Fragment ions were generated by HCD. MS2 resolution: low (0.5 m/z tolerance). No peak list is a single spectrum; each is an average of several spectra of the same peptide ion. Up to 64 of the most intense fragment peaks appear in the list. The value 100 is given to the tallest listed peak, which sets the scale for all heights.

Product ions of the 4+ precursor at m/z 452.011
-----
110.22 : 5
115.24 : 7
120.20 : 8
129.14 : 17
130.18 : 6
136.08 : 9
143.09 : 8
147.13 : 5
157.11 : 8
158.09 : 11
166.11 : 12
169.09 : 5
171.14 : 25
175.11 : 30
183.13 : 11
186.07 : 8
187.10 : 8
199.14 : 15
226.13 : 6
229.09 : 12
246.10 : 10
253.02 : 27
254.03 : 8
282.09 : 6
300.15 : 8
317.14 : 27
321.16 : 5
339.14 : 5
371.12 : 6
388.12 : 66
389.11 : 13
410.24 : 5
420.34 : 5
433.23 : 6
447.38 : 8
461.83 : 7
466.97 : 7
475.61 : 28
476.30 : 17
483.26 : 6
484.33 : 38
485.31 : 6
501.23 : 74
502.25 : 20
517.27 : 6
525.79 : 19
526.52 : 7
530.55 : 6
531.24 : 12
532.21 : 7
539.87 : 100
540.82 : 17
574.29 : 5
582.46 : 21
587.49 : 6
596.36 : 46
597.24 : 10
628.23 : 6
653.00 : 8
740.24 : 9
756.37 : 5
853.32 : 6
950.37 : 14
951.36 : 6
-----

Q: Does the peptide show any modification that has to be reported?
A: Modified: yes (carbamidomethylation on C7).

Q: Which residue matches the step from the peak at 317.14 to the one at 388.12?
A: Between the peaks lies a gap of 70.98, matching alanine (A), for which the residue mass is 71.04.

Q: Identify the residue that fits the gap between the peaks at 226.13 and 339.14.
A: The interval measures 113.01 and matches leucine or isoleucine (L/I), residue mass 113.08.

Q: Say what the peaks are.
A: y_1 175.11; y_2 246.10; y_3 317.14; y_4 388.12; y_5 501.23; y_10 2+ 525.79; b_2 226.13; b_3 339.14; b_4 410.24; b_7 756.37; b_8 2+ 447.38; b_9 950.37; b_9 2+ 475.61; b_10 2+ 539.87; b_12 2+ 653.00; y_1-H2O 157.11; y_1-NH3 158.09; y_2-NH3 229.09; y_3-NH3 300.15; y_4-NH3 371.12; y_5-H2O 483.26; b_3-H2O 321.16; b_10-NH3 2+ or b_10-H2O 2+ 531.24; b_6 or b_11 2+ 596.36; y_4 isotope 389.11; y_5 isotope 502.25; b_9 isotope 951.36

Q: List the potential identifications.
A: KPIASVC(+57.02)HGQLILAAAR (confidence 0.99)